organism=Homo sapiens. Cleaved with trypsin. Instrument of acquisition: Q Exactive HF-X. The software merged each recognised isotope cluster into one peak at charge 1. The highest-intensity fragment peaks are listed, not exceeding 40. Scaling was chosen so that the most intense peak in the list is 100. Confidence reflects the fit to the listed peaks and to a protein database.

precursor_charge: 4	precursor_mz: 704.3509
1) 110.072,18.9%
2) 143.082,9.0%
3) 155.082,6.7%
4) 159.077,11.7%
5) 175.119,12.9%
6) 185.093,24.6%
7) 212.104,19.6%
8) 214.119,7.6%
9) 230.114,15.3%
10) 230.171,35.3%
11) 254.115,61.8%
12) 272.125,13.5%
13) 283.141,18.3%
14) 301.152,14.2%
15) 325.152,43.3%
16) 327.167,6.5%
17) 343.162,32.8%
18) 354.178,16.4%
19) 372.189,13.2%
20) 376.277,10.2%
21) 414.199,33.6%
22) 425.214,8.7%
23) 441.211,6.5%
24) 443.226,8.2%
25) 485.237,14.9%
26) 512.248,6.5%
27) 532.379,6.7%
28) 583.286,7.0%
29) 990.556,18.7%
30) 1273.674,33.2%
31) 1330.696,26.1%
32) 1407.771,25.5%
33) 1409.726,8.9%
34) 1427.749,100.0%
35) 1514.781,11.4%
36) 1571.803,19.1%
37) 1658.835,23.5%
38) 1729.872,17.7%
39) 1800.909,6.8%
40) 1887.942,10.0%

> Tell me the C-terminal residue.
Arginine, written R.

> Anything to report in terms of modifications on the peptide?
Yes. Reportable: acetylation on the N-terminus and a TMT 6/10/11-plex tag on K30.

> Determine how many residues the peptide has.
Its length is 31 residues.

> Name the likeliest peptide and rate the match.
[+42.0106]-AASAAAASAAAASAASGSPGPGEGSAGGEK[+229.1629]R
Assignment confidence: 99%

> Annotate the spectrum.
143.082 = int(AA), 155.082 = int(PG), 159.077 = int(AS), 175.119 = y_1, 185.093 = b_2, 212.104 = int(GPG), 214.119 = int(AAA), 230.114 = int(ASA), 230.171 = tag ion, 254.115 = b_3-H2O, 272.125 = b_3, 301.152 = int(ASAA), 325.152 = b_4-H2O, 343.162 = b_4, 414.199 = b_5, 485.237 = b_6, 532.379 = y_2, 990.556 = y_8, 1273.674 = y_11, 1330.696 = y_12, 1409.726 = y_13-H2O, 1427.749 = y_13, 1514.781 = y_14, 1571.803 = y_15, 1658.835 = y_16, 1729.872 = y_17, 1800.909 = y_18, 1887.942 = y_19

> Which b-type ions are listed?
b2, b3, b4, b5 and b6.